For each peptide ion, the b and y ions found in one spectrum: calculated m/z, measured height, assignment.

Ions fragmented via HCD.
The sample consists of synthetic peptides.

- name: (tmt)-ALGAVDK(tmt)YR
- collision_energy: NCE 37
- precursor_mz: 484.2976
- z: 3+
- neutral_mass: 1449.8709
1. 175.119 / 51 = y(1)
2. 301.207 / 29 = b(1)
3. 338.182 / 5 = y(2)
4. 348.224 / 100 = y(3)^2+
5. 405.737 / 7 = y(4)^2+
6. 414.291 / 15 = b(2)
7. 455.271 / 2 = y(5)^2+
8. 471.313 / 34 = b(3)
9. 490.790 / 3 = y(6)^2+
10. 519.301 / 16 = y(7)^2+
11. 542.350 / 63 = b(4)
12. 557.355 / 41 = b(7)^2+
13. 575.843 / 30 = y(8)^2+
14. 638.887 / 27 = b(8)^2+
15. 641.418 / 10 = b(5)
16. 695.440 / 6 = y(3)
17. 756.445 / 48 = b(6)
18. 810.467 / 5 = y(4)
19. 909.536 / 3 = y(5)
20. 980.573 / 3 = y(6)
21. 1037.594 / 11 = y(7)
22. 1150.678 / 3 = y(8)
//

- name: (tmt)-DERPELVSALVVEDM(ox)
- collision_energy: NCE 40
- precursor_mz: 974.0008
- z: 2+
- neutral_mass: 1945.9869
1. 166.053 / 35 = y(1)
2. 281.080 / 30 = y(2)
3. 345.197 / 24 = b(1)
4. 410.123 / 2 = y(3)
5. 474.240 / 6 = b(2)
6. 534.798 / 12 = b(7)^2+
7. 578.314 / 56 = b(8)^2+
8. 613.833 / 100 = b(9)^2+
9. 630.341 / 9 = b(3)
10. 670.375 / 66 = b(10)^2+
11. 719.909 / 18 = b(11)^2+
12. 769.443 / 3 = b(12)^2+
13. 856.436 / 6 = b(5)
14. 969.520 / 4 = b(6)
15. 1068.589 / 4 = b(7)
16. 1155.621 / 4 = b(8)
17. 1226.658 / 13 = b(9)
18. 1339.742 / 8 = b(10)
19. 1438.810 / 2 = b(11)
//

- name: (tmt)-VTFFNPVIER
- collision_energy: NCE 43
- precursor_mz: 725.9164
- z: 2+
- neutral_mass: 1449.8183
1. 175.119 / 100 = y(1)
2. 304.162 / 14 = y(2)
3. 329.239 / 56 = b(1)
4. 417.246 / 10 = y(3)
5. 430.286 / 52 = b(2)
6. 516.314 / 3 = y(4)
7. 577.355 / 81 = b(3)
8. 613.367 / 27 = y(5)
9. 724.423 / 61 = b(4)
10. 727.410 / 8 = y(6)
11. 838.466 / 84 = b(5)
12. 874.478 / 7 = y(7)
13. 935.519 / 4 = b(6)
14. 1021.547 / 7 = y(8)
15. 1034.587 / 2 = b(7)
16. 1122.594 / 10 = y(9)
17. 1276.714 / 3 = b(9)
//

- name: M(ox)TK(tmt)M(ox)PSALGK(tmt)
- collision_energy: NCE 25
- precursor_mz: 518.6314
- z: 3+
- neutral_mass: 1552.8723
1. 249.090 / 8 = b(2)
2. 273.694 / 3 = y(3)^2+
3. 303.678 / 11 = b(3)^2+
4. 376.276 / 27 = y(1)
5. 377.195 / 40 = b(4)^2+
6. 401.255 / 35 = y(6)^2+
7. 425.722 / 3 = b(5)^2+
8. 433.297 / 100 = y(2)
9. 469.238 / 27 = b(6)^2+
10. 474.773 / 5 = y(7)^2+
11. 504.756 / 33 = b(7)^2+
12. 546.381 / 62 = y(3)
13. 561.298 / 24 = b(8)^2+
14. 606.348 / 8 = b(3)
15. 617.418 / 51 = y(4)
16. 653.402 / 12 = y(8)^2+
17. 704.450 / 14 = y(5)
18. 753.384 / 16 = b(4)
19. 801.503 / 40 = y(6)
//

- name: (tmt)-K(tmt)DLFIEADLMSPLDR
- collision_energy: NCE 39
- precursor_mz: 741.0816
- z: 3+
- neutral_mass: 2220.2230
1. 175.119 / 44 = y(1)
2. 250.645 / 1 = y(4)^2+
3. 290.146 / 2 = y(2)
4. 294.218 / 3 = b(1)^2+
5. 351.731 / 100 = b(2)^2+
6. 408.273 / 34 = b(3)^2+
7. 481.807 / 55 = b(4)^2+
8. 500.283 / 11 = y(4)
9. 538.349 / 20 = b(5)^2+
10. 587.315 / 11 = y(5)
11. 587.428 / 2 = b(1)
12. 602.871 / 25 = b(6)^2+
13. 638.389 / 6 = b(7)^2+
14. 695.903 / 48 = b(8)^2+
15. 702.455 / 4 = b(2)
16. 718.355 / 9 = y(6)
17. 752.445 / 9 = b(9)^2+
18. 815.539 / 2 = b(3)
19. 817.965 / 2 = b(10)^2+
20. 831.439 / 15 = y(7)
21. 861.481 / 2 = b(11)^2+
22. 946.466 / 5 = y(8)
23. 962.608 / 3 = b(4)
24. 1017.503 / 7 = y(9)
25. 1024.063 / 1 = b(14)^2+
26. 1075.692 / 1 = b(5)
27. 1146.546 / 7 = y(10)
28. 1259.630 / 3 = y(11)
29. 1406.698 / 1 = y(12)
//